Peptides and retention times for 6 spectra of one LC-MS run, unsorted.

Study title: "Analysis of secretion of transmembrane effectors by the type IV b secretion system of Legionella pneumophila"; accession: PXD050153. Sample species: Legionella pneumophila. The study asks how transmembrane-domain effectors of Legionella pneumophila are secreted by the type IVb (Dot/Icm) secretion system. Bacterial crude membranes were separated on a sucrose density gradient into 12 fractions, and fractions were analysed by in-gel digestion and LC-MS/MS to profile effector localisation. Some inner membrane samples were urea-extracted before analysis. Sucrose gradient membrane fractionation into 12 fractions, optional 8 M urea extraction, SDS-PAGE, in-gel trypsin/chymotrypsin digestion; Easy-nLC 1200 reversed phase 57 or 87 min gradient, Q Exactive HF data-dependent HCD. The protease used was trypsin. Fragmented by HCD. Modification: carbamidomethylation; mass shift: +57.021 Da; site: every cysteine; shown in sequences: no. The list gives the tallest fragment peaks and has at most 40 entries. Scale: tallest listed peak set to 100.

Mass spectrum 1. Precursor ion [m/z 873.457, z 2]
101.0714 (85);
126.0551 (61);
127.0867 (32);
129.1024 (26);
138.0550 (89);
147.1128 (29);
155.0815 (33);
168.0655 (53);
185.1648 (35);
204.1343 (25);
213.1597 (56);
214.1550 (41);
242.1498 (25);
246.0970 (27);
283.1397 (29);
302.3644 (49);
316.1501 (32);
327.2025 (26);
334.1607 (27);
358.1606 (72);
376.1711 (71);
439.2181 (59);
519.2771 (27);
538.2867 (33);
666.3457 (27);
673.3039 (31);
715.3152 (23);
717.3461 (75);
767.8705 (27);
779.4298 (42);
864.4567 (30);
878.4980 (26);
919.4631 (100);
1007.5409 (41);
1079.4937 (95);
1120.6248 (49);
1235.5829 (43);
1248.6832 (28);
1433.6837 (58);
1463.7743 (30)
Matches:
1. GPQSQQLEVLQVYEK - 99%
Peak identities:
  101.0714 imm Q
  127.0867 a2
  129.1024 y1-H2O
  147.1128 y1
  155.0815 b2
  283.1397 b3
  439.2181 y3
  538.2867 y4
  666.3457 y5
  779.4298 y6
  864.4567 prec-H2O++
  878.4980 y7
  1007.5409 y8
  1120.6248 y9
  1248.6832 y10
  1463.7743 y12
Recorded at 32.5 min

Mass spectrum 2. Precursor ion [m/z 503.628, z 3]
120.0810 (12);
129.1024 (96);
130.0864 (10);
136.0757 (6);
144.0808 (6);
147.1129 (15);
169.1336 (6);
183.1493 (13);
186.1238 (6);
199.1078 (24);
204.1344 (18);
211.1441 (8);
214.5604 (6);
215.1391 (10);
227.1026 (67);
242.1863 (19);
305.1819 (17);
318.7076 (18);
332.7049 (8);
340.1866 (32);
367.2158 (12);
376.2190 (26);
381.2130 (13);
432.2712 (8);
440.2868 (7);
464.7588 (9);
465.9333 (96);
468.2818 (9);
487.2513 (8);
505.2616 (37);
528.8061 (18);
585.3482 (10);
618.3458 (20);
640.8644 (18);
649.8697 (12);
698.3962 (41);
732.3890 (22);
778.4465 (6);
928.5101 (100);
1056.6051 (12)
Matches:
1. IPEIKPVNIEATGK - 99%
Peak identities:
  129.1024 y1-H2O
  130.0864 y1-NH3
  147.1129 y1
  183.1493 a2
  186.1238 y2-H2O
  199.1078 internal PE-CO
  204.1344 y2
  211.1441 b2
  227.1026 internal PE
  242.1863 internal IK
  305.1819 y3
  340.1866 b3
  376.2190 y4
  464.7588 y9++
  465.9333 y13+++
  468.2818 internal PEIK
  487.2513 y5-H2O
  505.2616 y5
  528.8061 y10++
  585.3482 y11++
  618.3458 y6
  640.8644 y12-H2O++
  649.8697 y12++
  698.3962 y13++
  732.3890 y7
  928.5101 y9
  1056.6051 y10
Recorded at 25.0 min

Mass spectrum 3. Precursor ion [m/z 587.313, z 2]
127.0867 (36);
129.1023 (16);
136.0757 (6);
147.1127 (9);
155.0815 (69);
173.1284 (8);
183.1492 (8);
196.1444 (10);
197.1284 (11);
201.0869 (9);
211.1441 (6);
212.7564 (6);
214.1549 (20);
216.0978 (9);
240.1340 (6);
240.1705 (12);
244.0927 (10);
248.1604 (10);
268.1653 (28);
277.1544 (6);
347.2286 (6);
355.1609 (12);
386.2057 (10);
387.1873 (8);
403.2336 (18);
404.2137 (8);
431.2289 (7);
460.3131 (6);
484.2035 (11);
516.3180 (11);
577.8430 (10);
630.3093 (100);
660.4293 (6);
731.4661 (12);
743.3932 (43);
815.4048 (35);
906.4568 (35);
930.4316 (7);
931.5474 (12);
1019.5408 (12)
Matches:
1. GPLYLPEQEK - 99%
Peak identities:
  127.0867 a2
  129.1023 y1-H2O
  136.0757 imm Y
  147.1127 y1
  155.0815 b2
  183.1492 internal PL-CO
  211.1441 internal PL
  240.1705 a3
  268.1653 b3
  277.1544 internal LY
  355.1609 internal PEQ
  386.2057 y3-H2O
  387.1873 y3-NH3
  403.2336 a4
  404.2137 y3
  431.2289 b4
  484.2035 internal PEQE
  630.3093 y5
  743.3932 y6
  906.4568 y7
  1019.5408 y8
Recorded at 23.7 min

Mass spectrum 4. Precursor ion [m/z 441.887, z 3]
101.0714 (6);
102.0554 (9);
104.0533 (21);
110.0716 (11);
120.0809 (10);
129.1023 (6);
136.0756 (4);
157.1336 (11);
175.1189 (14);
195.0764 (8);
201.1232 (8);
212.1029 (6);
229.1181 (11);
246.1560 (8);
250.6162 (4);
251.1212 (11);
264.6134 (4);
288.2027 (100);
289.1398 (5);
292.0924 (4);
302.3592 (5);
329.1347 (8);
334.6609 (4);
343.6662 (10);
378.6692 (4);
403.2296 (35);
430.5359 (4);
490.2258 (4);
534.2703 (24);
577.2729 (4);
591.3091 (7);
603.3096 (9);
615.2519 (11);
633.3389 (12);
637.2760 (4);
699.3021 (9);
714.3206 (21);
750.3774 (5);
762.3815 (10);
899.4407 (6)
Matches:
1. NPNVHEVMDIR - 99%
Peak identities:
  102.0554 imm E
  104.0533 imm M
  110.0716 imm H
  175.1189 y1
  195.0764 b2-NH3
  201.1232 internal EV-CO
  212.1029 b2
  229.1181 internal EV
  288.2027 y2
  403.2296 y3
  534.2703 y4
  577.2729 internal PNVHE
  633.3389 y5
  762.3815 y6
  899.4407 y7
Recorded at 20.4 min

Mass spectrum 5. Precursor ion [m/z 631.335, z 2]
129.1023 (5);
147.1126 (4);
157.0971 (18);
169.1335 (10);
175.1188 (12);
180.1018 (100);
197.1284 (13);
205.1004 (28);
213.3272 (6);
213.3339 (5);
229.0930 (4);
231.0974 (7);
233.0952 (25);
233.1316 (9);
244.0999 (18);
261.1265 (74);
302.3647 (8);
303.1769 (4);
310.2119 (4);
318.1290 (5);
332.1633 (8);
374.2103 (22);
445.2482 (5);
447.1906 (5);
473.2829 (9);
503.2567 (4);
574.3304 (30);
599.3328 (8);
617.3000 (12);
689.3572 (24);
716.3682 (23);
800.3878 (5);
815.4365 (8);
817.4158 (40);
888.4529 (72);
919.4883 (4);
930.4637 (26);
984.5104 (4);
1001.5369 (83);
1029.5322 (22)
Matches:
1. LM[Oxidation]IAQDTGGAIR - 99%
Peak identities:
  175.1188 y1
  197.1284 b2-CH4SO
  233.1316 a2
  261.1265 b2
  310.2119 b3-CH4SO
  332.1633 internal M[Oxidation]IA
  374.2103 b3
  445.2482 b4
  473.2829 y5
  574.3304 y6
  599.3328 prec-CH4SO++
  689.3572 y7
  800.3878 y8-NH3
  817.4158 y8
  888.4529 y9
  984.5104 y10-NH3
  1001.5369 y10
Recorded at 20.6 min

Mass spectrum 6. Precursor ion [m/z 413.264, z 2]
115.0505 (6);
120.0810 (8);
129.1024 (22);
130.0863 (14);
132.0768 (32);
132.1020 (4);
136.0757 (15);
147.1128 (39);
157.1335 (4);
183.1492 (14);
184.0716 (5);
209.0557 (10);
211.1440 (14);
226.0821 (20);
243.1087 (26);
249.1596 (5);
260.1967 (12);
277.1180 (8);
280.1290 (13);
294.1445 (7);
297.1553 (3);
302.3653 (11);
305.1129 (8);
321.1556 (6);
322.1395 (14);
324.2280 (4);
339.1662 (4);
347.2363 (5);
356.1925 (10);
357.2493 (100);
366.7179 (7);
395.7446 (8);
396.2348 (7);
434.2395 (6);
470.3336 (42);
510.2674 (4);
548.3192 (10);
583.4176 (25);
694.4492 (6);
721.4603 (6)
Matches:
1. NQLLPLK - 99%
Peak identities:
  129.1024 y1-H2O
  130.0863 y1-NH3
  147.1128 y1
  183.1492 internal LP-CO
  211.1440 internal LP
  226.0821 b2-NH3
  243.1087 b2
  260.1967 y2
  324.2280 internal LLP
  339.1662 b3-NH3
  356.1925 b3
  357.2493 y3
  470.3336 y4
  548.3192 b5-H2O
  583.4176 y5
  694.4492 y6-NH3
Recorded at 24.7 min